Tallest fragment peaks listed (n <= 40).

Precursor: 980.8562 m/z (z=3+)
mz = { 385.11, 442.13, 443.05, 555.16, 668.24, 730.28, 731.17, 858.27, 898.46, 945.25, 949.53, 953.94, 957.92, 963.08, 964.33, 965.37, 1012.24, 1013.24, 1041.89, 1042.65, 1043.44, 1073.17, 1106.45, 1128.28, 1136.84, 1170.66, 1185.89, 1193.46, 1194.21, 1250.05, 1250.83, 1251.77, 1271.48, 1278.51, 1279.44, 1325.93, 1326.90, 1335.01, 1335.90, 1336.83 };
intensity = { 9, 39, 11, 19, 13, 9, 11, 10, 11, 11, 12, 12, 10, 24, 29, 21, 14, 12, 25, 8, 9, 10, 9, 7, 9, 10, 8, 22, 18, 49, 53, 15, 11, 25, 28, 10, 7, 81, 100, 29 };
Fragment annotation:
1335.01 → b25++
1250.05 → b23++
442.13 → y4
1041.89 → y20++
1278.51 → b24++
1193.46 → b22++
555.16 → y5
668.24 → y6
443.05 → y4 13C
1170.66 → y22++
1073.17 → b20++
858.27 → b7
730.28 → b6
385.11 → y3
1106.45 → y21++
1136.84 → b21++
Potential peptides: {"VIQFLEKPGGADLEGM(ox)QVDTQILGLPR": "90%"}
Modifications: oxidation on M16; Elemental formula: C130H214N34O41S; Calculated mass: 2939.5426 Da; Mass error: +1.4 ppm; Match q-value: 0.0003; Measured neutral mass: 2939.547 Da; Residues the ladder does not order: V1-L5, P8-T20, P26-R27

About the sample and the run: Proteolytic enzyme: trypsin. Fragmented using CID. Expect fragment mass errors of up to 0.5 m/z.